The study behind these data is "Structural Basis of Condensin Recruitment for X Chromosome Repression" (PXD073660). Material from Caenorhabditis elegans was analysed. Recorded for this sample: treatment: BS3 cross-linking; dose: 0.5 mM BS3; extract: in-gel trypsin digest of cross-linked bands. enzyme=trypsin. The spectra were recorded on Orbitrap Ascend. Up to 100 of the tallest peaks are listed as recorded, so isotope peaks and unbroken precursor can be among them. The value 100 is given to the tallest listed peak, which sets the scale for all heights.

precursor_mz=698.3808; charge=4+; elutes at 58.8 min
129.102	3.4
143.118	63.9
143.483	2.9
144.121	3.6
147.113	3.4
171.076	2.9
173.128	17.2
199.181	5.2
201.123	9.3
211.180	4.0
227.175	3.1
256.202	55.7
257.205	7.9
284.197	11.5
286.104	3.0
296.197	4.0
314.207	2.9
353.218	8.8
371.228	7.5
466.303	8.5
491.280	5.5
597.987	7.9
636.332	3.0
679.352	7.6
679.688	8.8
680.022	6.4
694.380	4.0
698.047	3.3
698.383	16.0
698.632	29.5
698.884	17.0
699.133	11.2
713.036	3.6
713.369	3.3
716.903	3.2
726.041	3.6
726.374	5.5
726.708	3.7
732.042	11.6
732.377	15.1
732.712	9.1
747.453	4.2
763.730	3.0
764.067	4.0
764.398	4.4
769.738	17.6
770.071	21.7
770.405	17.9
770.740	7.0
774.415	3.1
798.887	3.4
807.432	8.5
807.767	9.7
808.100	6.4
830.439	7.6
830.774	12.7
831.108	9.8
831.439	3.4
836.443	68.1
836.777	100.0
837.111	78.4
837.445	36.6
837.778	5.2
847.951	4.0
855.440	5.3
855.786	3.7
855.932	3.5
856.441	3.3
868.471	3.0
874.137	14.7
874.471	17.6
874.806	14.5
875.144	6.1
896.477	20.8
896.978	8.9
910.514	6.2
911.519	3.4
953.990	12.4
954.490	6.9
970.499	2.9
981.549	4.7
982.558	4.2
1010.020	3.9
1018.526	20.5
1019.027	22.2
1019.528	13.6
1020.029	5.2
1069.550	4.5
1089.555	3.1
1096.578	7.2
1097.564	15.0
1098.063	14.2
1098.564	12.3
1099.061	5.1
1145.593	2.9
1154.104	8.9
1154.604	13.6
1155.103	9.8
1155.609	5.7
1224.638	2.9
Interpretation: (+57.02)-IISILGTPTKLENEQDAYSRPLFK (confidence 0.80)
Observed mass: 2789.494 Da
What each peak is: y1 (147.113), y6 (747.453), y7 (910.514), y8 (981.549), y8^2+ (491.280), y9 (1096.578), y10 (1224.638), y13^2+ (798.887), y17^2+ (1018.526), y17^3+ (679.352), y18^3+ (713.036), y19^2+ (1097.564), y19^3+ (732.042), y20^2+ (1154.104), y20^3+ (769.738), y21^3+ (807.432), y22^3+ (836.443), y23^3+ (874.137), b2 (284.197), b3 (371.228), y1-H2O (129.102), y17-NH3^2+ (1010.020), y20-NH3^2+ (1145.593), b3-H2O (353.218), b4-H2O (466.303), b16-H2O^2+ (896.477), a1 (143.118), a2 (256.202), p^4+ (698.383), internal IS-CO (173.128), internal IL-CO (199.181), internal IS (201.123), internal IL (227.175), internal ISI-H2O (296.197), internal ISI (314.207), a1 M+1 (144.121), a2 M+1 (257.205), y17^3+ M+1 (679.688), y17^3+ M+2 (680.022), p^4+ M+1 (698.632), p^4+ M+2 (698.884), p^4+ M+3 (699.133), y18^3+ M+1 (713.369), y19^3+ M+1 (732.377), y19^3+ M+2 (732.712), y20^3+ M+1 (770.071), y20^3+ M+2 (770.405), y20^3+ M+3 (770.740), y21^3+ M+1 (807.767), y21^3+ M+2 (808.100), y22^3+ M+1 (836.777), y22^3+ M+2 (837.111), y22^3+ M+3 (837.445), y23^3+ M+1 (874.471), y23^3+ M+2 (874.806), y23^3+ M+3 (875.144), b16-H2O^2+ M+1 (896.978), y7 M+1 (911.519), y8 M+1 (982.558), y17^2+ M+1 (1019.027), y17^2+ M+2 (1019.528), y17^2+ M+3 (1020.029), y19^2+ M+1 (1098.063), y19^2+ M+2 (1098.564), y19^2+ M+3 (1099.061), y20^2+ M+1 (1154.604), y20^2+ M+2 (1155.103), y20^2+ M+3 (1155.609)